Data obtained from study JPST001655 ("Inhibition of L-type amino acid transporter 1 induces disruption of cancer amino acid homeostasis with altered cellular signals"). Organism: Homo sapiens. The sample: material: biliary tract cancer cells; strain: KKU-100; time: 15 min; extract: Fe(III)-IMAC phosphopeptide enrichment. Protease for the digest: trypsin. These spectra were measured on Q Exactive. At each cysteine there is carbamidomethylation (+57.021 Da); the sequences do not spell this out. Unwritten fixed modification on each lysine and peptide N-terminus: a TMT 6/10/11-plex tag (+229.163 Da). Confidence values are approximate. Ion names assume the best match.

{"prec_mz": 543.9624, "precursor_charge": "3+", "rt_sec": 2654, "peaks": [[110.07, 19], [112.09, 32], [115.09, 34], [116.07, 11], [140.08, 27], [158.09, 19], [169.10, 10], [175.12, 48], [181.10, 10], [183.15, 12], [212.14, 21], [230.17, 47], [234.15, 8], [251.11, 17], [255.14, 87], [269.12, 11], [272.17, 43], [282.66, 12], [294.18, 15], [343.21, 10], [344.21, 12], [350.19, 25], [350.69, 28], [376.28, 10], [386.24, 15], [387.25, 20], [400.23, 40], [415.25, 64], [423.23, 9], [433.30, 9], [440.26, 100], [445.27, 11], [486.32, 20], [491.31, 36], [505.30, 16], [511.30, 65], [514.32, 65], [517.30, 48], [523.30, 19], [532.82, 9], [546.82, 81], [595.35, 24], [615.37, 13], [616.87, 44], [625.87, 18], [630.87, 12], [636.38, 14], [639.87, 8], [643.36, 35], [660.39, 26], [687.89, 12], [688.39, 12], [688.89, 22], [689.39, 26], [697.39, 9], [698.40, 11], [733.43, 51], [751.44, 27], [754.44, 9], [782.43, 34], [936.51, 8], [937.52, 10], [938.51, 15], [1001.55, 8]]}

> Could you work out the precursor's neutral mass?
1628.865 Da, which is the difference m/z − 1.00728 multiplied by 3.

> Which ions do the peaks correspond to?
175.12 → y1
272.17 → y2
343.21 → y3
440.26 → y4
344.21 → b2
415.25 → b3
514.32 → b4
643.36 → b5
400.23 → b6²⁺
505.30 → b8²⁺
158.09 → y1-NH3
255.14 → y2-NH3
423.23 → y4-NH3
523.30 → y5-H3PO4
636.38 → y6-H3PO4
733.43 → y7-H3PO4
445.27 → y8-H3PO4²⁺
782.43 → b6-NH3
546.82 → b9-H3PO4²⁺
595.35 → b10-H3PO4²⁺
630.87 → b11-H3PO4²⁺
387.25 → a3
486.32 → a4
615.37 → a5
511.30 → prec-H3PO4³⁺
169.10 → PA internal
112.09 → immonium R-NH3
230.17 → tag ion

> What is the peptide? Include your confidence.
GGAVERPLT(ph)PAPR, almost certain

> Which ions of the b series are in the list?
b2, b3, b4, b5, b6 and b8.

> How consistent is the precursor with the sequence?
The calculated m/z is 543.9607, so the error is +3.1 ppm.